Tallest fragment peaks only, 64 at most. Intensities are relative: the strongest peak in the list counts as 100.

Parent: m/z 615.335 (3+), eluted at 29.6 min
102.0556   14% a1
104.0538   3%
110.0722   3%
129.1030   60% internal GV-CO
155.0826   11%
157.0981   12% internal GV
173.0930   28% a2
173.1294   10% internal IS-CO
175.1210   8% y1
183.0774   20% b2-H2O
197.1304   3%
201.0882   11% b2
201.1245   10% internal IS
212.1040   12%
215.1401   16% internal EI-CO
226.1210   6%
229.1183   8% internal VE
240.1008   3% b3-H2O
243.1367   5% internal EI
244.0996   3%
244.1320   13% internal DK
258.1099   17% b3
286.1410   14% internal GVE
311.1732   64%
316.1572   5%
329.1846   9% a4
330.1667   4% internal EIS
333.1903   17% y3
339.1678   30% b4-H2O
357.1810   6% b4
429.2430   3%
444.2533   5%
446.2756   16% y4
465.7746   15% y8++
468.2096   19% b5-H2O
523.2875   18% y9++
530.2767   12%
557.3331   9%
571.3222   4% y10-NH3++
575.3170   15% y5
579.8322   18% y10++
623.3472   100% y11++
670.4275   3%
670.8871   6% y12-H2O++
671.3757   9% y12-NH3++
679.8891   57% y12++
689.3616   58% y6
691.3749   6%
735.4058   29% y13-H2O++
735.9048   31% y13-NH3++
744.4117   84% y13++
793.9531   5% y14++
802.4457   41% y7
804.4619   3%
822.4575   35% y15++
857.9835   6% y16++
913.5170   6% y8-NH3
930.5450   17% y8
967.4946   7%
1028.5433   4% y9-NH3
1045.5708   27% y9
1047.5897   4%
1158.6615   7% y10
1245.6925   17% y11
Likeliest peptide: EAGVEISLDKINEISAR
How sure: 0.99
Formula: C78H134N22O29
Calculated monoisotopic mass: 1842.9687 Da
Matched intensity: 85%
Cleavages seen: 15 of 16
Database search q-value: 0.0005
Source protein: Dihydroxy-acid dehydratase (ilvD, A0A1M6E5L9)
Residues the ladder does not order: S15-A16

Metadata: Species of origin: Desulfofundulus sp. TPOSR. The sample: strain: TPOSR (DSM 110707); genome: GCF_011393055.1; material: cells; time: mid-exponential phase. Protease: trypsin. MS instrument: Orbitrap Exploris 480 | fragmentation: HCD.